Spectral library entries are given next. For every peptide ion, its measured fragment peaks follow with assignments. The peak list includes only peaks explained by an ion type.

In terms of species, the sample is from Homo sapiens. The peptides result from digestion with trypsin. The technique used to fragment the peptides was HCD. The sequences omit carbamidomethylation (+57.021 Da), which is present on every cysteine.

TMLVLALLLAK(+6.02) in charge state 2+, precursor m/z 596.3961
153.133 38 y1
185.128 43 int(LA)
185.165 156 int(LV-28)
205.101 999 a2
213.160 101 int(LV)
217.136 46 int(ML-28)
224.170 75 y2
227.175 40 int(LL)
233.095 849 b2
245.131 42 int(ML)
284.197 36 int(VLA)
298.213 155 int(LAL)
326.243 30 int(LVL)
328.169 34 b3-18
337.254 144 y3
340.259 31 int(LLL)
346.180 378 b3
397.281 108 int(LVLA)
411.296 159 int(LALL)
445.248 70 b4
450.338 112 y4
563.422 89 y5
634.459 265 y6
747.544 639 y7
846.612 455 y8
959.697 527 y9
Confidence: 99%

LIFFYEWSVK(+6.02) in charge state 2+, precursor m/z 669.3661
120.081 112 imm F
136.076 116 imm Y
153.133 58 y1
159.092 41 imm W
199.181 999 a2
227.175 426 b2
233.165 54 int(IF-28)
252.201 34 y2
261.160 61 int(IF)
267.149 179 int(FF-28)
283.144 40 int(FY-28)
293.113 46 int(YE)
295.144 93 int(FF)
311.139 46 int(FY)
339.234 124 y3
374.244 82 b3
440.182 50 int(FYE)
458.208 41 int(FFY)
525.313 181 y4
587.250 63 int(FFYE)
654.356 121 y5
817.419 312 y6
964.487 277 y7
1111.556 525 y8
1224.640 47 y9
Confidence: 99%

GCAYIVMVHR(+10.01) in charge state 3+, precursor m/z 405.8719
136.076 462 imm Y
185.127 221 y1
185.165 117 int(IV-28)
190.065 215 a2
207.113 432 int(AY-28)
213.160 66 int(IV)
218.059 326 b2
235.108 378 int(AY)
249.160 275 int(YI-28)
276.651 58 y4^2
277.155 112 int(YI)
289.096 150 b3
322.186 231 y2
326.185 127 y5^2
348.192 125 int(AYI)
382.728 85 y6^2
395.139 62 int(CAY)
421.255 413 y3
452.160 63 b4
464.257 60 y7^2
499.778 55 y8^2
552.295 816 y4
651.364 999 y5
764.447 377 y6
Confidence: 99%

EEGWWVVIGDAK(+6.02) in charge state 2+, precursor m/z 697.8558
135.122 68 y1-18
153.133 90 y1
159.092 806 imm W
216.113 151 int(GW-28)
224.170 254 y2
231.097 367 a2
241.082 241 b2-18
244.108 180 int(GW)
259.092 217 b2
286.157 89 int(WV)
298.103 112 b3-18
316.113 240 b3
339.198 90 y3
385.220 109 int(WVV)
396.218 403 y4
430.187 104 int(GWW)
474.198 225 a4
484.182 232 b4-18
502.196 103 b4
509.302 455 y5
608.371 703 y6
670.262 139 b5-18
707.439 733 y7
893.519 999 y8
1079.589 93 y9
1136.618 316 y10
Confidence: 99%

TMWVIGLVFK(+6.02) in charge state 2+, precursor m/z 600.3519
120.081 172 imm F
135.123 50 y1-18
153.133 71 y1
159.092 984 imm W
205.100 999 a2
233.095 252 b2
258.160 274 int(WV-28)
270.180 120 int(VIG)
284.197 105 int(IGL)
286.155 158 int(WV)
290.134 78 int(MW-28)
300.201 271 y2
318.126 70 int(MW)
383.265 131 int(VIGL)
399.272 132 y3
419.174 202 b3
456.259 77 int(WVIG)
475.794 165 y8-17^2
518.246 67 b4
569.378 337 y5
682.459 662 y6
781.528 481 y7
967.606 714 y8
Confidence: 99%